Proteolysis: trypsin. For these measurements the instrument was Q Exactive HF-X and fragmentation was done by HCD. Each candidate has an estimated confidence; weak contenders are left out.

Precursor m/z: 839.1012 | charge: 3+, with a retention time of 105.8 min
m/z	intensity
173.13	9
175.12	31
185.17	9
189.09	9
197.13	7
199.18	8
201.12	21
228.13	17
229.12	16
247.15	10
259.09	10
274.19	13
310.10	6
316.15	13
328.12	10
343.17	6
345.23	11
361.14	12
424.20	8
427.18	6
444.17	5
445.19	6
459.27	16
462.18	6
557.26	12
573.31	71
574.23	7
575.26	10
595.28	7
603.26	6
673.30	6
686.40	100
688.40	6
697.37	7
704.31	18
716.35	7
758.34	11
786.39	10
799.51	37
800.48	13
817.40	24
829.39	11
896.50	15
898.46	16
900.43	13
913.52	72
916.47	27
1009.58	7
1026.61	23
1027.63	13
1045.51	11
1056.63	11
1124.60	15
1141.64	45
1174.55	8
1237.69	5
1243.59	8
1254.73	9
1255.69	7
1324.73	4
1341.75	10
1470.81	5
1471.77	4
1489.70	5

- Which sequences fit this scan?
  TSGDTLELVEESLDLNLLNNAVR
Match confidence: very strong, 99%

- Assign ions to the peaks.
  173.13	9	int. SL-CO
175.12	31	y1
185.17	9	unknown
189.09	9	b2
197.13	7	unknown
199.18	8	unknown
201.12	21	int. SL
228.13	17	int. LN
229.12	16	int. VE
247.15	10	unknown
259.09	10	int. EE
274.19	13	y2
310.10	6	unknown
316.15	13	int. SLD
328.12	10	unknown
343.17	6	int. DLN
345.23	11	y3
361.14	12	b4
424.20	8	unknown
427.18	6	unknown
444.17	5	b5-H2O
445.19	6	unknown
459.27	16	y4
462.18	6	b5
557.26	12	b6-H2O
573.31	71	y5
574.23	7	unknown
575.26	10	unknown
595.28	7	unknown
603.26	6	unknown
673.30	6	unknown
686.40	100	y6
688.40	6	unknown
697.37	7	unknown
704.31	18	b7
716.35	7	unknown
758.34	11	unknown
786.39	10	unknown
799.51	37	unknown
800.48	13	unknown
817.40	24	b8
829.39	11	unknown
896.50	15	y8-NH3
898.46	16	b9-H2O
900.43	13	unknown
913.52	72	y8
916.47	27	b9
1009.58	7	y9-NH3
1026.61	23	y9
1027.63	13	unknown
1045.51	11	b10
1056.63	11	unknown
1124.60	15	y10-NH3
1141.64	45	y10
1174.55	8	b11
1237.69	5	y11-NH3
1243.59	8	unknown
1254.73	9	y11
1255.69	7	unknown
1324.73	4	y12-NH3
1341.75	10	y12
1470.81	5	unknown
1471.77	4	unknown
1489.70	5	b14

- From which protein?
  Nuclear pore complex protein Nup160 (Nup160, Q9Z0W3), residues 73 to 95.